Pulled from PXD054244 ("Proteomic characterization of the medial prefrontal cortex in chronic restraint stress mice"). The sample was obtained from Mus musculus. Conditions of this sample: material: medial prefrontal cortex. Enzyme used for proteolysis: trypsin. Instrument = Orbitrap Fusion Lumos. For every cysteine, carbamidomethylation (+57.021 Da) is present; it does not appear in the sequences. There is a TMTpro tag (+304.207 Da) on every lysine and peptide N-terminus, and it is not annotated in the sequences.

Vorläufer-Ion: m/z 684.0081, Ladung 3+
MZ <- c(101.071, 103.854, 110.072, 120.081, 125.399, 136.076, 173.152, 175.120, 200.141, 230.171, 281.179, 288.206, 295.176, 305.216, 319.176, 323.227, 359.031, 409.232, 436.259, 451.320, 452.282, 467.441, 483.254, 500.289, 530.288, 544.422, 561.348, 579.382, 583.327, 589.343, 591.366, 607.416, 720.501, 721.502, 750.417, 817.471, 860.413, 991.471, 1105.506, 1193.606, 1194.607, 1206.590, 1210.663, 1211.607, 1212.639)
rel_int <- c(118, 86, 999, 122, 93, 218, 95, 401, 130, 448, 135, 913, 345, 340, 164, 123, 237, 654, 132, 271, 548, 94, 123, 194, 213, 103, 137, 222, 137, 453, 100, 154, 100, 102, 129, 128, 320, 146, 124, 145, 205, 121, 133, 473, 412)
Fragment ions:
- 101.071: immonium Q
- 110.072: immonium H
- 120.081: immonium F
- 175.120: y1
- 288.206: y2
- 295.176: b2²⁺
- 305.216: cleaved tag
- 409.232: b4²⁺
- 452.282: b1
- 483.254: y4-NH3
- 500.289: y4
- 530.288: b6²⁺
- 561.348: a2
- 589.343: b2
- 817.471: b4
- 860.413: y8
- 991.471: y9
- 1105.506: y10
Peptide matches: {"FHLDQNMGSSEPDLR": "99%"}
Mods: only the fixed ones
Calculated monoisotopic mass: 2048.9910 Da
Mass error: +5.6 ppm
Share of listed intensity explained: 57%
From protein: Protein WWC2 (Wwc2, Q6NXJ0)
Residues: 253-267
Organism: Mus musculus
Precursor neutral mass: 2049.002 Da
Residues the ladder does not order: L3-D4, G8-E11, P12-D13